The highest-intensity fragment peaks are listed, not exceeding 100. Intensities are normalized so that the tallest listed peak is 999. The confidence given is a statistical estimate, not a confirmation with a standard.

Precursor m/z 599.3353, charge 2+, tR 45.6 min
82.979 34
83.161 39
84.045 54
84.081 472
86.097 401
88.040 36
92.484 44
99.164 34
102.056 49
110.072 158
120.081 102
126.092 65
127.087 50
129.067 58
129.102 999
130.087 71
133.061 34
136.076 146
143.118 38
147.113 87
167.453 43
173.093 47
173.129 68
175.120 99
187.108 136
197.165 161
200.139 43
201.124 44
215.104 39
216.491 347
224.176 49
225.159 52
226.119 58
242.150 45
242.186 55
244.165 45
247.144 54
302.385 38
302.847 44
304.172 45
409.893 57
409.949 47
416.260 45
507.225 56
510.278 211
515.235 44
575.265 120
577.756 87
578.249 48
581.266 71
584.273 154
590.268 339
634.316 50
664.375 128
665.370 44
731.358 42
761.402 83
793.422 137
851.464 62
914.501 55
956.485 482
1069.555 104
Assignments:
175.120  y1 +R
416.260  y3 +LQ
664.375  y5 +FT
793.422  y6 +E
956.485  y7 +Y
1069.555  y8 +I
242.186  b2 +KI
224.176  b2-H2O
225.159  b2-NH3
84.045  imm(E-H2O)
84.081  imm(K-NH3)
86.097  imm(L/I)
102.056  imm(E)
120.081  imm(F)
136.076  imm(Y)
Proposed sequence: KIYEFTLQR
Confidence: confident, 99%
Elemental formula: C56H88N14O15 | Error: +0.6 ppm | Bonds covered: 6 of 8 | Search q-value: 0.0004 | Order taken from the database: F5-T6, L7-Q8

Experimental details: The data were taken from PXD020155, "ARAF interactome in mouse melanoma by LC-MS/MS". Sample source (organism): Mus musculus. Experimental condition: strain: NRAS-mutated mouse melanoma cells; material: cultured melanoma cells; medium: HAM F-12 with 10% fetal bovine serum; extract: anti-ARAF immunoprecipitation, on-bead tryptic digest. Protein digestion was performed with trypsin. The mass spectrometer used was Q Exactive HF-X, with HCD as the fragmentation method.